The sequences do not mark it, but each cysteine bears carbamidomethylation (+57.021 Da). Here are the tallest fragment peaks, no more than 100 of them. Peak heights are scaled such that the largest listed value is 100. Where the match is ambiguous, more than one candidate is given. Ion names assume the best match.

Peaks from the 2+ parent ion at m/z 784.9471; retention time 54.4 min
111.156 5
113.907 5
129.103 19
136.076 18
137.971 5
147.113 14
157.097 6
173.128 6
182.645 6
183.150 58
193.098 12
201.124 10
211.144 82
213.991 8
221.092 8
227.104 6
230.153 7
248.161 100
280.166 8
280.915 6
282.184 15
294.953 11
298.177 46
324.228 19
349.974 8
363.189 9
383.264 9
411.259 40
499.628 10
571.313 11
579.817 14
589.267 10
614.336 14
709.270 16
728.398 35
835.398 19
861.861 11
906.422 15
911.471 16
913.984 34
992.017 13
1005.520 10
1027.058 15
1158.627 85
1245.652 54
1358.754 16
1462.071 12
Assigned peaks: y1 147.11 | y2 248.16 | y3 363.19 | y7 835.40 | y10 1158.63 | y10^2 579.82 | y11 1245.65 | y12 1358.75 | y13^2 728.40 | b2 211.14 | b3 324.23 | b4 411.26 | y1-H2O 129.10 | y2-H2O 230.15 | y11-H2O^2 614.34 | a2 183.15 | a4 383.26 | internal-LS-CO 173.13 | internal-LS 201.12 | internal-PLS-H2O 280.17 | internal-PLS 298.18
Top hit: LPLSPIITLEEDTK
How sure: 0.99
PTMs: none
Monoisotopic mass: 1567.8709 Da
Precursor mass error: +5.6 ppm
Share of listed intensity explained: 69%
Backbone bonds with an ion: 8 of 13
Protein: NHS-like protein 2 (NHSL2, Q5HYW2)
Residues: 1031-1044

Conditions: The sample comes from Homo sapiens. Protein digestion was performed with trypsin. The fragmentation method was HCD.